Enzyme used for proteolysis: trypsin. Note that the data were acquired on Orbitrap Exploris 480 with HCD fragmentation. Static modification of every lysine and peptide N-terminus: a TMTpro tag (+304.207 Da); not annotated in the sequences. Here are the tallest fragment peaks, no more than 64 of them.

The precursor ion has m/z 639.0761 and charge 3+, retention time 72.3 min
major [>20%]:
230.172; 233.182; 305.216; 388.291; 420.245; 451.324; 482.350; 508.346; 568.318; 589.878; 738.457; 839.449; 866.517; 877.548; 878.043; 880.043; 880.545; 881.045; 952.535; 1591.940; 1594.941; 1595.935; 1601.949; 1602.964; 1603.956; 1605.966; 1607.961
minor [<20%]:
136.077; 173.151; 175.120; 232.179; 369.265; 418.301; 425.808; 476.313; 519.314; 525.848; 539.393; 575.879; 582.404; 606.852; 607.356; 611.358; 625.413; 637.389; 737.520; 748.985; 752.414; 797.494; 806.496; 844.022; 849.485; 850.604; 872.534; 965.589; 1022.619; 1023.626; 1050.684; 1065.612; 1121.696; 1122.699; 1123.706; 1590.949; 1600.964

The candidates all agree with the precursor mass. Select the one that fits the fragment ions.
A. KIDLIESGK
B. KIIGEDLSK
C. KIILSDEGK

C

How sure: 0.99
Peaks accounted for: [(305.216, "tag ion"), (369.265, "b1^2+"), (425.808, "b2^2+"), (451.324, "y1"), (482.350, "b3^2+"), (508.346, "y2"), (582.404, "b5^2+"), (637.389, "y3"), (737.520, "b1"), (752.414, "y4"), (839.449, "y5"), (850.604, "b2"), (952.535, "y6"), (1065.612, "y7")]